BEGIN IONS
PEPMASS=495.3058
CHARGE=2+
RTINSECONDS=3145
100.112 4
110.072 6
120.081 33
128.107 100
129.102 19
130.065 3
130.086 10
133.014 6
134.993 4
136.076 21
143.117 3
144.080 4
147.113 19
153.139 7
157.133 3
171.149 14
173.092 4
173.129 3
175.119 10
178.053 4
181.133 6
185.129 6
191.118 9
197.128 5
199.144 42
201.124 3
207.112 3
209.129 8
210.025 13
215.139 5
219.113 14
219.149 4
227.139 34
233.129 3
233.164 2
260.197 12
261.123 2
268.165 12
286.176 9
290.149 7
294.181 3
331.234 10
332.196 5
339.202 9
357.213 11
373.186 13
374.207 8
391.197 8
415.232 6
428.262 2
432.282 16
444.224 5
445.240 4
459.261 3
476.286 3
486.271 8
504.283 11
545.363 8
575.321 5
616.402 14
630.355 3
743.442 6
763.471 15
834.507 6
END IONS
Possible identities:
- [+42.0106]-IAFAITAIK - 99%
Molecular formula: C48H80N10O12 | Monoisotopic mass: 988.5957 Da | Error: +1.3 ppm | Cleavages seen: 8 of 8 | Protein: Small ribosomal subunit protein uS13 (RPS18, P62269) | Position in protein: 26-34 | Taxon: Homo sapiens | Neutral mass: 988.597 Da | Residues whose order the peaks leave open: none
Peak annotations:
* 120.081 = imm. F
* 128.107 = a1
* 129.102 = y1-H2O
* 130.086 = y1-NH3
* 147.113 = y1
* 157.133 = AI-CO internal
* 173.092 = TA internal
* 185.129 = AI internal
* 191.118 = AF-CO internal
* 197.128 = IT-H2O internal
* 199.144 = a2
* 209.129 = b2-H2O
* 215.139 = IT internal
* 219.113 = AF internal
* 227.139 = b2
* 260.197 = y2
* 268.165 = AIT-H2O internal
* 286.176 = AIT internal
* 290.149 = AFA internal
* 331.234 = y3
* 332.196 = FAI internal
* 357.213 = AITA internal
* 374.207 = b3
* 432.282 = y4
* 445.240 = b4
* 545.363 = y5
* 616.402 = y6
* 763.471 = y7
* 834.507 = y8

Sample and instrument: organism=Homo sapiens. Part of the Human Proteome Project chromosome-centric effort to find missing proteins in ejaculated human spermatozoa. Sperm proteins were fractionated and analysed by shotgun LC-MS/MS, with candidate missing proteins validated by targeted LC-SRM and antibody-based methods. Recorded for this sample: material: ejaculated spermatozoa. Proteolysis: trypsin. Fragment ions were generated by HCD.